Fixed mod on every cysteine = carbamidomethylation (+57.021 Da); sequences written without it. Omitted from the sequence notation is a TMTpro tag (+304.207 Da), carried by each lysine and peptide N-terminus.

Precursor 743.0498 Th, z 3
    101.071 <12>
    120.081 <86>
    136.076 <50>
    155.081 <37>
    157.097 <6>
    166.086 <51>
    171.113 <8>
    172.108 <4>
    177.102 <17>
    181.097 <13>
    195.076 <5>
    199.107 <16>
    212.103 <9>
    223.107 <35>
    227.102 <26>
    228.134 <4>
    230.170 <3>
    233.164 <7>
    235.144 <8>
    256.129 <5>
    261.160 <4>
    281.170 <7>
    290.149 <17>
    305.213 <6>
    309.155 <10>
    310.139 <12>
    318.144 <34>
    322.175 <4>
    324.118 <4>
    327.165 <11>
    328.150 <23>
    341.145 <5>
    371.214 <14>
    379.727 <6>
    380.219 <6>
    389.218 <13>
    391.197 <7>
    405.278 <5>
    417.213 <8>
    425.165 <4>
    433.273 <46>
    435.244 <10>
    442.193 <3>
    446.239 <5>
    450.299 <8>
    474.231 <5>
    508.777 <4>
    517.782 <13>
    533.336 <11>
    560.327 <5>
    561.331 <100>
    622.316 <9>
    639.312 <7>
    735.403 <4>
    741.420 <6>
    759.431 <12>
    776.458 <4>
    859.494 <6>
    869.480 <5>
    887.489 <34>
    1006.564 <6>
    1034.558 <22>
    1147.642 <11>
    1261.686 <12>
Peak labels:
166.086  y1
223.107  y2
322.175  y3
639.312  y6
433.273  b1
561.331  b2
759.431  b4
887.489  b5
1034.558  b6
1147.642  b7
1261.686  b8
741.420  b4-H2O
869.480  b5-H2O
405.278  a1
533.336  a2
859.494  a5
1006.564  a6
155.081  internal PG
157.097  internal VG
171.113  internal PT-CO
181.097  internal PT-H2O
199.107  internal PT
212.103  internal NP
227.102  internal PE
228.134  internal IN
233.164  internal FI-CO
256.129  internal TPG
261.160  internal FI
309.155  internal QPT-H2O
310.139  internal PET-H2O
318.144  internal PGY
327.165  internal QPT
328.150  internal PET
341.145  internal NPE
389.218  internal QFI
417.213  internal PGYV
442.193  internal NPET
474.231  internal PTQF
101.071  imm(Q)
120.081  imm(F)
136.076  imm(Y)
305.213  intact tag
Match: QQPTQFINPETPGYVGF, 0.99
Mods: only the fixed ones
Formula: C97[13C]7H152N22[15N]2O30
Error: -0.3 ppm
Intensity explained: 83%
Cleavages seen: 11 of 16
Source protein: Septin-2 (SEPTIN2, Q15019)
Location: 4-20
Precursor neutral mass: 2226.128 Da
Order taken from the database: P3-T4, P9-T11, P12-Y14

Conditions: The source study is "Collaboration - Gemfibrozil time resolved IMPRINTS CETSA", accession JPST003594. The sample was taken from Homo sapiens. Experimental condition: strain: PC3; fraction: 8. Digestion of the proteins employed trypsin. Fragmentation was carried out by HCD, with Q Exactive as the instrument.